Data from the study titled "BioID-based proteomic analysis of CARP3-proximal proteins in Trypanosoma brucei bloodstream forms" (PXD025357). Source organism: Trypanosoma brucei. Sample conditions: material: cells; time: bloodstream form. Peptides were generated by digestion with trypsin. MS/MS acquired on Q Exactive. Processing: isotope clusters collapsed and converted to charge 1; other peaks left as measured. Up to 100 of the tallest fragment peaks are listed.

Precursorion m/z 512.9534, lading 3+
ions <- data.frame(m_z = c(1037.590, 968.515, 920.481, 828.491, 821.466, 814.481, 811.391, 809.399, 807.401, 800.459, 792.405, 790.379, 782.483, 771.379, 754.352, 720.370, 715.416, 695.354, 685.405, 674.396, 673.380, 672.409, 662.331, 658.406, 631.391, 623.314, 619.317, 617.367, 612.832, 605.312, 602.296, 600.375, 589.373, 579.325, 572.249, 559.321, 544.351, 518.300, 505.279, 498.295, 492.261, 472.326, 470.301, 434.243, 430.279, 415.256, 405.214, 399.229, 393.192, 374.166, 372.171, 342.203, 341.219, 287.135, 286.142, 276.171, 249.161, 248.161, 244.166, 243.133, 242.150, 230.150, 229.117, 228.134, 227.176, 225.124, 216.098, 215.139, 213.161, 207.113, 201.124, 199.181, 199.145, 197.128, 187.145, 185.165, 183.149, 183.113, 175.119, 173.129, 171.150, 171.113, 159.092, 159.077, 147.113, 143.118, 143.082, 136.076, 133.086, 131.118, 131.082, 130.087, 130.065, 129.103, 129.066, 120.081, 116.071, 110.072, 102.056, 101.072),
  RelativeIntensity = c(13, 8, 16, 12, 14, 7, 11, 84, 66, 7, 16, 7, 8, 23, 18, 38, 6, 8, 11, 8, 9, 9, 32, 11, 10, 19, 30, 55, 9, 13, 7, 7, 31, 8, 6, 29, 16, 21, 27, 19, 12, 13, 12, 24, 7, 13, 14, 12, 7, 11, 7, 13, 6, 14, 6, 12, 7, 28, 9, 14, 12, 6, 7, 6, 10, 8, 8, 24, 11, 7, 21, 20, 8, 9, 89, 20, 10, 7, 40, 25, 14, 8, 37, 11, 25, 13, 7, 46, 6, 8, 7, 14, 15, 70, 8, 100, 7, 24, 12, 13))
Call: FKELVLSTNAWTK (almost certain)
Modified residues: none; Elemental formula: C72H113N17O20; Mass error: +2.3 ppm; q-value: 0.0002; Protein match: START domain-containing protein 10 (Tb03.27C5.510, Q57ZK9); Protein positions: 26-38; Taxon: Trypanosoma brucei; Precursor neutral mass: 1535.838 Da
Peak identities: 147.113 is y1, 248.161 is y2, 434.243 is y3, 505.279 is y4, 619.317 is y5, 720.370 is y6, 807.401 is y7, 920.481 is y8, 276.171 is b2, 405.214 is b3, 518.300 is b4, 617.367 is b5, 129.103 is y1-H2O, 130.087 is y1-NH3, 230.150 is y2-H2O, 116.071 is y2-NH3^2, 602.296 is y5-NH3, 790.379 is y7-NH3, 800.459 is b7-NH3, 589.373 is a5, 287.135 is int. TNA, 342.203 is int. ELV, 374.166 is int. STNA, 470.301 is int. KELV, 102.056 is immonium E, 120.081 is immonium F, 159.092 is immonium W